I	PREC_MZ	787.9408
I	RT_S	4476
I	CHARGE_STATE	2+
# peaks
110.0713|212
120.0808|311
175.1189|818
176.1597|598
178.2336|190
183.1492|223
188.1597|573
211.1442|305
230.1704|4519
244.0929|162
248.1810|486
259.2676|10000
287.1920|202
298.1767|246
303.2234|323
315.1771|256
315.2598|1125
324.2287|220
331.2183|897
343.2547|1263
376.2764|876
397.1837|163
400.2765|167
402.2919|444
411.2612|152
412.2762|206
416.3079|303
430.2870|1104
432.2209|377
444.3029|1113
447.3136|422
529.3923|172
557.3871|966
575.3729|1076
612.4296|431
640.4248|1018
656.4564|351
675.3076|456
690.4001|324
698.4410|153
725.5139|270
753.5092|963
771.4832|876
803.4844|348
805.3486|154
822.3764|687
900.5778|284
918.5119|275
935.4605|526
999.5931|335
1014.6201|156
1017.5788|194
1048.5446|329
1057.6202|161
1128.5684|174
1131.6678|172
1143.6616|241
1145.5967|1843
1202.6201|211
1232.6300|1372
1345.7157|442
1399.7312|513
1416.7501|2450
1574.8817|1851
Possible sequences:
#1 (tmt)-LSPLLFGGEQER, probability 99%
Modifications: a TMT 6/10/11-plex tag on the N-terminus
Molecular formula: C68[13C]4H116N17[15N]O21
Calculated monoisotopic mass: 1573.8667 Da
Precursor error: +0.2 ppm
Cleavages seen: 9 of 11
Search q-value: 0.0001
Source protein: Putative cysteine desulfurase IscS 1 (iscS1, O34599)
Location: 220-231
Organism: Bacillus subtilis
Assignments: Imm-F 120.0808; y1 175.1189; intact tag 230.1704; GGE internal 244.0929; SPL internal 298.1767; a1 315.2598; PLL internal 324.2287; b1 343.2547; a2 402.2919; SPLL internal 411.2612; b2-H2O 412.2762; b2 430.2870; y3 432.2209; a4 612.4296; b4 640.4248; y6 675.3076; a5 725.5139; b5 753.5092; y7-NH3 805.3486; y7 822.3764; b6 900.5778; y8 935.4605; b8 1014.6201; y9 1048.5446; y10-NH3 1128.5684; b9 1143.6616; y10 1145.5967; y11 1232.6300; prec 1574.8817
Another precursor seems to contribute: (tmt)-TLLVDLDGAAK(tmt) (2+, m/z 787.48): y1 376.2764; b2 444.3029; y2 447.3136; b3 557.3871; y4 575.3729; b4 656.4564; y5 690.4001; b5 771.4832; y6 803.4844; y7 918.5119; b7 999.5931; y8 1017.5788

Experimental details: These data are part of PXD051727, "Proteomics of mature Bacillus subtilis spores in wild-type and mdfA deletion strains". The sample comes from Bacillus subtilis PY79. Sample conditions: strain: PY79; material: mature spores; extract: high pH reversed-phase peptide fraction; fraction: 5. Protease for the digest: trypsin. The spectra were recorded on Orbitrap Fusion.